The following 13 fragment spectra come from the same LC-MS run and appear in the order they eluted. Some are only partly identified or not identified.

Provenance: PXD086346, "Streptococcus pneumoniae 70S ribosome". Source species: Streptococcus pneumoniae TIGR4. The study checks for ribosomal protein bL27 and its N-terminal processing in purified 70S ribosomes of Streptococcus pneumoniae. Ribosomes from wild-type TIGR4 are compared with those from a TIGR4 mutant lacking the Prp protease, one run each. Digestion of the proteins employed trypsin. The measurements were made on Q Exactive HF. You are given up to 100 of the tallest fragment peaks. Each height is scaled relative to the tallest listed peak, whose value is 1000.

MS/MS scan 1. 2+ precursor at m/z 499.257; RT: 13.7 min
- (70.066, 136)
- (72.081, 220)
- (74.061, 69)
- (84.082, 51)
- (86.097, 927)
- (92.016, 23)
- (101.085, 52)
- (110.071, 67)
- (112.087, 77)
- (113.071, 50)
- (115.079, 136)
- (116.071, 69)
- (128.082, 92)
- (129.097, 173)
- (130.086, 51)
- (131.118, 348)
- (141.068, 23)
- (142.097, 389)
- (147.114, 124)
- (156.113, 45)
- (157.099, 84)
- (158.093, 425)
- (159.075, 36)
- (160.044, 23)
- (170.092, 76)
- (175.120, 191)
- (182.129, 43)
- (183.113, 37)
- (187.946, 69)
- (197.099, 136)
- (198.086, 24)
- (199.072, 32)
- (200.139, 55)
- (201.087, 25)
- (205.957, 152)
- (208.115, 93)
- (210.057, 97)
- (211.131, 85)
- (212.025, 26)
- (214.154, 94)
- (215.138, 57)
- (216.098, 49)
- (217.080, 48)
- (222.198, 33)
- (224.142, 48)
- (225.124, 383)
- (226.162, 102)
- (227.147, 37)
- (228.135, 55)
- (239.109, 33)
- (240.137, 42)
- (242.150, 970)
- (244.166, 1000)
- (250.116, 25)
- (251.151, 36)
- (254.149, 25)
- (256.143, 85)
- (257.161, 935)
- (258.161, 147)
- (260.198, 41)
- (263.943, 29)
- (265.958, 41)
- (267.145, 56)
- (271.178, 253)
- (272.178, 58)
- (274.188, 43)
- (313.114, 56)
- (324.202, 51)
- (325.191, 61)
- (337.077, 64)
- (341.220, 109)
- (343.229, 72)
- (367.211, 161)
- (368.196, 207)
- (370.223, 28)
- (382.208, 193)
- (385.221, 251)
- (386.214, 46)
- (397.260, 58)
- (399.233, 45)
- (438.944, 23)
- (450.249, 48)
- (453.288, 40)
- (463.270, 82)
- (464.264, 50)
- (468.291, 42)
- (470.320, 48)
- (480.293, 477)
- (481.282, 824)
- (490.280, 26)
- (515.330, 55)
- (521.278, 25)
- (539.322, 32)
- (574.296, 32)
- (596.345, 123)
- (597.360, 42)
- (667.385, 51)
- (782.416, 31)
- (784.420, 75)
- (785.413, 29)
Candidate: GGTDAGAAHLK
Match confidence: strong
Formula: C41H68N14O15; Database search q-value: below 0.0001; Protein match: Glutamyl-aminopeptidase (pepA, A0A0H2URN4)
Identified fragments: 147.11: y1+, 260.20: y2+, 397.26: y3+, 468.29: y4+, 539.32: y5+, 596.35: y6+, 667.39: y7+, 782.42: y8+, 216.10: b3+, 130.09: y1-NH3+, 198.09: b3-H2O+, 313.11: b4-H2O+, 74.06: imm T, 84.08: imm K-NH3, 86.10: imm L/I, 110.07: imm H

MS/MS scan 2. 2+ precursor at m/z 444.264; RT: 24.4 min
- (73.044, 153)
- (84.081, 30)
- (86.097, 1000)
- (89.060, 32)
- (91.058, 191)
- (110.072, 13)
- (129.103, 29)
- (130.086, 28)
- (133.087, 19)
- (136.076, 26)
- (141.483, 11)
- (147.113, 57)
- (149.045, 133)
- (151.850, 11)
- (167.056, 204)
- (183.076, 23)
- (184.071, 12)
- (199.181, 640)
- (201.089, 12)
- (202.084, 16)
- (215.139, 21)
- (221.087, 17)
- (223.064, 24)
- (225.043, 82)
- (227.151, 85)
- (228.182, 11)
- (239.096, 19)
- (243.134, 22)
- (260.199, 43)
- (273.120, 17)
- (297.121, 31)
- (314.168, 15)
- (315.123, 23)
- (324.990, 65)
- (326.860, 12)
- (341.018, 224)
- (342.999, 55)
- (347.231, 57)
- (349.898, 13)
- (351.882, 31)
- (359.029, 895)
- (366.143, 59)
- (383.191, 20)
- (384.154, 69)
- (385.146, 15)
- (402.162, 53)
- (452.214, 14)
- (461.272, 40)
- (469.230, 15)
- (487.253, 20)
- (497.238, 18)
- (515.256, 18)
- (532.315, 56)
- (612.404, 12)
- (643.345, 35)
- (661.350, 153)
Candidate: LIEANSLK
Match confidence: weak
Lower-ranked matches: LLEANSLK, weak
These differ only by I and L, which have the same mass.
Identified fragments (best match): 147.11: y1+, 260.20: y2+, 347.23: y3+, 461.27: y4+, 532.32: y5+, 661.35: y6+, 129.10: y1-H2O+, 130.09: y1-NH3+, 643.35: y6-H2O+, 199.18: a2+, 183.08: int EA-H2O, 184.07: int NS-H2O, 201.09: int EA, 202.08: int NS, 215.14: int IE-CO, 243.13: int IE, 273.12: int ANS, 402.16: int EANS, 84.08: imm K-NH3, 86.10: imm L/I

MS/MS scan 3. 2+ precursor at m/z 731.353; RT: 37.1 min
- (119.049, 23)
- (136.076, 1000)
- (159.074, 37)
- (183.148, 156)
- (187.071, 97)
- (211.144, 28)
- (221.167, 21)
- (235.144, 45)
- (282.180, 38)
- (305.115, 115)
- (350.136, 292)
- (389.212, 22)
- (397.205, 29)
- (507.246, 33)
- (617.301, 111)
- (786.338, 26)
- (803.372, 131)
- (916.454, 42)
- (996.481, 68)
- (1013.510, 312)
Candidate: DAYVPIADGGNNQK
Match confidence: very strong
Formula: C62H96N18O23; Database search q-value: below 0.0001; Protein match: Capsular polysaccharide biosynthesis protein Cps4A (cps4A, A0A0H2UNF1)
Identified fragments: 389.21: y3+, 617.30: y6+, 803.37: y8+, 916.45: y9+, 1013.51: y10+, 507.25: y10++, 187.07: b2+, 350.14: b3+, 786.34: y8-NH3+, 996.48: y10-NH3+, 159.07: a2+, 183.15: int PI-CO, 211.14: int PI, 282.18: int PIA, 136.08: imm Y

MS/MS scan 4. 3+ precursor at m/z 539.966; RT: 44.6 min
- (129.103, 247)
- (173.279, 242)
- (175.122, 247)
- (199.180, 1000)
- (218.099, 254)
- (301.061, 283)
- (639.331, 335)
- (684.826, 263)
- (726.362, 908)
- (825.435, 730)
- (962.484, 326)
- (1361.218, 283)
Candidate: LITQSLHVSGHGNVR
Match confidence: strong
Formula: C69H116N24O21; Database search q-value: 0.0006
Identified fragments: 175.12: y1+, 639.33: y6+, 726.36: y7+, 825.44: y8+, 962.48: y9+, 199.18: a2+

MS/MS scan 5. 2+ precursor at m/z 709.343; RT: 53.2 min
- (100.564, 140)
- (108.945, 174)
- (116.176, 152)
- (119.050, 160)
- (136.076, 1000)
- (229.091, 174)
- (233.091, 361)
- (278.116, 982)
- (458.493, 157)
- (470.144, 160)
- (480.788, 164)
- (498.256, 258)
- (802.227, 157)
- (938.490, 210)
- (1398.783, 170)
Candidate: YNMAVNNLSYTK
Match confidence: strong
Formula: C62H96N16O20S; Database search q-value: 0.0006; Protein match: ABC transporter, substrate-binding protein (SP_0148, A0A0H2UN58)
Identified fragments: 498.26: y4+, 938.49: y8+, 278.12: b2+, 229.09: int NN, 136.08: imm Y

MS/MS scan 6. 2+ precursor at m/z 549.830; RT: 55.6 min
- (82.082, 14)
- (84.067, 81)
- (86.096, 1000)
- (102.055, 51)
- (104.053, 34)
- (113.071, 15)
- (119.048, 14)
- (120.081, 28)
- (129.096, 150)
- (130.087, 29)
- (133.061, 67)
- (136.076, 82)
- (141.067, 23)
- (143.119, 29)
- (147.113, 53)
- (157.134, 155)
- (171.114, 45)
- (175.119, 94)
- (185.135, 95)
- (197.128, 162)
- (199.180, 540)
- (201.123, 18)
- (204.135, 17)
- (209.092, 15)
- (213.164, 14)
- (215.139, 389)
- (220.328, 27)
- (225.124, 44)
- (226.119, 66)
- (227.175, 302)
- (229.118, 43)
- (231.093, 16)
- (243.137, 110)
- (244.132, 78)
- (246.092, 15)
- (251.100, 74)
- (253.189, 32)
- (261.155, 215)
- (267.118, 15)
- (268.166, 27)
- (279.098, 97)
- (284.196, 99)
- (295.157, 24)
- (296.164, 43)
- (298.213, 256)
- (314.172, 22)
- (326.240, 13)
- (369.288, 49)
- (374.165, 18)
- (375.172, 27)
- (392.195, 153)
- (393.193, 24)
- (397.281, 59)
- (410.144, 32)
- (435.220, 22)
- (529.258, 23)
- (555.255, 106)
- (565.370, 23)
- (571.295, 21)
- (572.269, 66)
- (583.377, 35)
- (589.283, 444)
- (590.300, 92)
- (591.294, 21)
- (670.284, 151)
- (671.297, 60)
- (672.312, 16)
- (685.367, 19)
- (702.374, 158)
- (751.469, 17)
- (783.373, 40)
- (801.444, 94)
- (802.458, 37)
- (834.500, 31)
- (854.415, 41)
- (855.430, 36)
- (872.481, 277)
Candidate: IIAVLPTSER
Match confidence: very strong
Formula: C49H87N13O15; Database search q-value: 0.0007; Protein match: Lipoprotein (SP_1560, A0A0H2UQV5)
Identified fragments: 175.12: y1+, 702.37: y6+, 801.44: y7+, 872.48: y8+, 227.18: b2+, 298.21: b3+, 397.28: b4+, 374.17: y3-NH3+, 572.27: y5-NH3+, 199.18: a2+, 369.29: a4+, 143.12: int AV-CO, 171.11: int AV, 284.20: int IAV, 86.10: imm L/I, 102.06: imm E
Looks chimeric with: ELAIDYMNK (2+, m/z 548.77): 147.11: y1+, 261.16: y2+, 314.17: b3+, 392.20: y3+, 555.26: y4+, 670.28: y5+, 783.37: y6+

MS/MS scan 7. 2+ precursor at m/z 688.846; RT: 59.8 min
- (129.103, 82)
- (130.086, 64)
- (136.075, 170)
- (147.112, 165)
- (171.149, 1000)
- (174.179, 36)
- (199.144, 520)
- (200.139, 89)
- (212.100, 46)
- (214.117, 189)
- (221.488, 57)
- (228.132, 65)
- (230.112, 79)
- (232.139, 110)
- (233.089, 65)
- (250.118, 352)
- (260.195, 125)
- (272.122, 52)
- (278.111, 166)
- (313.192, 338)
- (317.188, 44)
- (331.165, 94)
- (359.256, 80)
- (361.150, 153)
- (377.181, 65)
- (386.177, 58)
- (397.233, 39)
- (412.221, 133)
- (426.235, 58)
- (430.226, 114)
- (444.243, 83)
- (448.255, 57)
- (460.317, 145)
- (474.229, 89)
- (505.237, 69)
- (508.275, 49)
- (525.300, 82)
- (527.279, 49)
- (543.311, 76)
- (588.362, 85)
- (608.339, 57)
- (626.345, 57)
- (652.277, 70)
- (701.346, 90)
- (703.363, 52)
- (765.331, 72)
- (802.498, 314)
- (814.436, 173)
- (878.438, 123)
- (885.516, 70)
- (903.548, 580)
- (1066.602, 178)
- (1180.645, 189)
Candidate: DGVNILIM[+15.9949]GTDGR
Match confidence: strong
Formula: C56H97N17O21S; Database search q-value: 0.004; Protein match: Regulatory protein MsrR (SP_1368, A0A0H2UQH2)
Identified fragments: 232.14: y2+, 505.24: y5+, 652.28: y6+, 878.44: y8+, 272.12: b3+, 814.44: y8-CH4SO+

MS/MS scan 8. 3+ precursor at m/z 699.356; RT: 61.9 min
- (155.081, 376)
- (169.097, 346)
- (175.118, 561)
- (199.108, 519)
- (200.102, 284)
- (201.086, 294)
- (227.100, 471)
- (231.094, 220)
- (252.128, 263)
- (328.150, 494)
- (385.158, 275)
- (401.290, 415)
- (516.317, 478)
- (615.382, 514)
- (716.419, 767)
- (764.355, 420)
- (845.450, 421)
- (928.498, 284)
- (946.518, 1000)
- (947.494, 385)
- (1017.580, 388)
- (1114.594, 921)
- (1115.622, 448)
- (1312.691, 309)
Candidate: AEQAGPETPTPATETVDIIR
Match confidence: strong
Formula: C89H146N24O34; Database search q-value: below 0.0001; Protein match: Endolytic murein transglycosylase (mltG, Q8CYJ8)
Identified fragments: 175.12: y1+, 401.29: y3+, 516.32: y4+, 615.38: y5+, 716.42: y6+, 946.52: y8+, 1114.59: y10+, 1312.69: y12+, 201.09: b2+, 928.50: y8-H2O+, 155.08: int GP, 169.10: int PA, 199.11: int TP, 200.10: int QA, 227.10: int PE, 328.15: int PET

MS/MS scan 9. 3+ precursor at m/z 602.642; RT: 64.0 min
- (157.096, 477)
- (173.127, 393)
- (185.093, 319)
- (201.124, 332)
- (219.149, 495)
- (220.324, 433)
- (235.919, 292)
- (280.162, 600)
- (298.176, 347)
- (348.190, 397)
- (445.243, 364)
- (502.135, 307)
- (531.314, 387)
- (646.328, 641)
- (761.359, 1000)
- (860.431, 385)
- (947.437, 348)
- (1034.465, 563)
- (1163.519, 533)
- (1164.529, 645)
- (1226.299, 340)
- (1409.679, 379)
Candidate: VPSLFVESSVDDRPMK
Match confidence: strong
Formula: C79H128N20O26S; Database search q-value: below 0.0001; Protein match: Manganese ABC transporter substrate-binding lipoprotein PsaA (psaA, P0A4G2)
Identified fragments: 531.31: y4+, 646.33: y5+, 761.36: y6+, 860.43: y7+, 1163.52: y10+, 1409.68: y12+, 298.18: int PSL, 348.19: int SLF, 445.24: int PSLF, 1164.53: y10+ 13C

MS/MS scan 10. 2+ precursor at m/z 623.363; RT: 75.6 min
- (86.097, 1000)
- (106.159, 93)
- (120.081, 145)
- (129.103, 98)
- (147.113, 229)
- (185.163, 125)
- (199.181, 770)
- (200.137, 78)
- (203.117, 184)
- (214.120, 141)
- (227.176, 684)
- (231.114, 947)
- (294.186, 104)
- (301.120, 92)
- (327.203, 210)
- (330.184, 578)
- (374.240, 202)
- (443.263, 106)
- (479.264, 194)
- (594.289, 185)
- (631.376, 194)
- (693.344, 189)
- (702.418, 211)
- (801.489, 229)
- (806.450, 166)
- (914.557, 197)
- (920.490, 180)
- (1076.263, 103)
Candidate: ILVNLVDNAFK
Match confidence: very strong
Formula: C58H96N14O16; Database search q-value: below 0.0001; Protein match: histidine kinase (SP_0084, A0A0H2UMW9)
Identified fragments: 147.11: y1+, 294.19: y2+, 479.26: y4+, 594.29: y5+, 693.34: y6+, 806.45: y7+, 920.49: y8+, 227.18: b2+, 129.10: y1-H2O+, 199.18: a2+, 214.12: int VN, 327.20: int LVN, 86.10: imm L/I, 120.08: imm F

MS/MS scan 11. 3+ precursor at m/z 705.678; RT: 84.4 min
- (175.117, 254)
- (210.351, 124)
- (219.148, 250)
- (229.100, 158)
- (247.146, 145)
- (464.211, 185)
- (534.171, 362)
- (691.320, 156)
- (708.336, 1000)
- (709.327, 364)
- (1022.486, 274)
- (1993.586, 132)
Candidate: FVGDVAYPMISNLPFSSDR
Match confidence: strong
Formula: C96H143N23O29S; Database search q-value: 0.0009; Protein match: Probable cation-transporting ATPase exp7 (exp7, P35597)
Identified fragments: 175.12: y1+, 464.21: y4+, 708.34: y6+, 1022.49: y9+, 247.15: b2+, 219.15: a2+, 229.10: int PM

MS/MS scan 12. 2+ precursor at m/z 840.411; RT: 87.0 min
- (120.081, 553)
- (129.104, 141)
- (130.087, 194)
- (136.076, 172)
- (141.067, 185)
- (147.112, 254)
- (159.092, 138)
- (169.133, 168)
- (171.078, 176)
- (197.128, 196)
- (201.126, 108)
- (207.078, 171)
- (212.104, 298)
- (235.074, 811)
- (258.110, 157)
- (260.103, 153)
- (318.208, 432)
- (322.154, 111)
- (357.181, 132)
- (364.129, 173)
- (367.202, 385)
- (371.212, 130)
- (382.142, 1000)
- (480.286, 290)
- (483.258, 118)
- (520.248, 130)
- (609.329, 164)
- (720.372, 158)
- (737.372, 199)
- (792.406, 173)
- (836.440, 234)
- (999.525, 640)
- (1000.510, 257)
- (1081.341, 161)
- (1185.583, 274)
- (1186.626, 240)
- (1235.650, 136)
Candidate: M[+15.9949]SFLWYVQEIGYK
Match confidence: very strong
Formula: C81H114N16O21S; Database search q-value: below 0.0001; Protein match: PTS system, mannose-specific IID component (SP_0282, A0A0H2UNG8)
Identified fragments: 147.11: y1+, 367.20: y3+, 480.29: y4+, 609.33: y5+, 737.37: y6+, 836.44: y7+, 999.53: y8+, 1185.58: y9+, 235.07: b2+, 382.14: b3+, 130.09: y1-NH3+, 364.13: b3-H2O+, 207.08: a2+, 258.11: int QE, 120.08: imm F, 136.08: imm Y, 159.09: imm W

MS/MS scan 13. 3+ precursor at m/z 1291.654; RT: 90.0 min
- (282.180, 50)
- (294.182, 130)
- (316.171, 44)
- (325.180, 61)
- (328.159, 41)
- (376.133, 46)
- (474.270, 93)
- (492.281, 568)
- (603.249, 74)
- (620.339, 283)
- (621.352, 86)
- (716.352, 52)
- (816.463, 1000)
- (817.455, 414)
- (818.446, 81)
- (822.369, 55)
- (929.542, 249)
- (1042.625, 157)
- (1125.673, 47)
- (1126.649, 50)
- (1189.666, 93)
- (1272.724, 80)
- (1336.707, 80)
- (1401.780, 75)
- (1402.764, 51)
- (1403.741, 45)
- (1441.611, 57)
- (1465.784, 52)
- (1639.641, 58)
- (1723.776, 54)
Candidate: VLPTPM[+15.9949]MNIINGGSHSDAPIAFQEFM[+15.9949]ILPVGAPTFK
Match confidence: weak
Lower-ranked matches: VLPTPMM[+15.9949]NIINGGSHSDAPIAFQEFM[+15.9949]ILPVGAPTFK, weak
Positional isomers that this scan does not fully resolve.
Protein match: Enolase (eno, Q97QS2)
Identified fragments (best match): 294.18: y2+, 492.28: y4+, 620.34: y6+, 816.46: y8+, 929.54: y9+, 1042.63: y10+, 1189.67: y11+, 1465.78: y13+, 474.27: y4-H2O+, 1125.67: y11-CH4SO+, 1401.78: y13-CH4SO+, 282.18: int API, 376.13: int PM[+15.9949]M